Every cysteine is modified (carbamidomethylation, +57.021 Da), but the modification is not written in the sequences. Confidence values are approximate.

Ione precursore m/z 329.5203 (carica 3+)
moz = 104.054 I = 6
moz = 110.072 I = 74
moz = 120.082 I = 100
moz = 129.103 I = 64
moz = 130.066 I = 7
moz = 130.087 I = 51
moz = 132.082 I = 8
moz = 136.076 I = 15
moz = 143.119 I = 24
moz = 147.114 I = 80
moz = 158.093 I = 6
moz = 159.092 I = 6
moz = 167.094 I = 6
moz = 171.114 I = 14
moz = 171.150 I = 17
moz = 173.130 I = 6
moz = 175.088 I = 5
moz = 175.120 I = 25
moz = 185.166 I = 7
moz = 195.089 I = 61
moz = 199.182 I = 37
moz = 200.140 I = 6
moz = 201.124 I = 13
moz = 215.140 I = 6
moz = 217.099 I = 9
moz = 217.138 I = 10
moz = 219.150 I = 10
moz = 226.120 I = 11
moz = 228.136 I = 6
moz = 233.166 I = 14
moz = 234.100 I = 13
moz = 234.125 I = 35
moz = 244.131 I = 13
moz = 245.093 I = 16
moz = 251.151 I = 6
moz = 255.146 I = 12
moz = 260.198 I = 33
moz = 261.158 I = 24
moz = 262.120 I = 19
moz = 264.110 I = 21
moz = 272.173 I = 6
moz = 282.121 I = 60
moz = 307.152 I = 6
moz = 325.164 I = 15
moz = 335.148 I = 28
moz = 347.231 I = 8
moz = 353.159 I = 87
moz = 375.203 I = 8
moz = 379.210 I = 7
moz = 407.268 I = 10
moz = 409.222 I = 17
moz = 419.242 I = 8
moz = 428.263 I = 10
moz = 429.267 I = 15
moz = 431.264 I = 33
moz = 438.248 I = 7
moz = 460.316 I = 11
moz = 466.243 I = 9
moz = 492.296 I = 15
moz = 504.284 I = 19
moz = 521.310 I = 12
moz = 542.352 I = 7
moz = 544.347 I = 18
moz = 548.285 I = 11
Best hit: HGSALNFIK
Estimated probability: 0.99
Not ruled out: nothing close
Molecular formula: C45H71N13O12; Monoisotopic mass: 985.5345 Da; Precursor mass error: +4.6 ppm; Matched intensity: 63%; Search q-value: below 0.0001; Taxon: Candida albicans; Observed mass: 985.539 Da
Peak labels:
* 147.114 = y1 +K
* 260.198 = y2 +I
* 407.268 = y3 +F
* 521.310 = y4 +N
* 261.158 = y4²⁺
* 195.089 = b2 +HG
* 282.121 = b3 +S
* 353.159 = b4 +A
* 466.243 = b5 +L
* 129.103 = y1-H2O
* 130.087 = y1-NH3
* 504.284 = y4-NH3
* 264.110 = b3-H2O
* 335.148 = b4-H2O
* 167.094 = a2
* 325.164 = a4
* 438.248 = a5
* 200.140 = int LN-CO
* 228.136 = int LN
* 234.125 = int NF-CO
* 262.120 = int NF
* 375.203 = int LNF
* 110.072 = H immonium
* 120.082 = F immonium

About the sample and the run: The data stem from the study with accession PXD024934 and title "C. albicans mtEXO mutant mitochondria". The biological material was derived from Candida albicans. Experimental condition: material: isolated mitochondria; extract: FASP trypsin digest. The proteins underwent trypsin digestion. Instrument: LTQ Orbitrap Elite, HCD.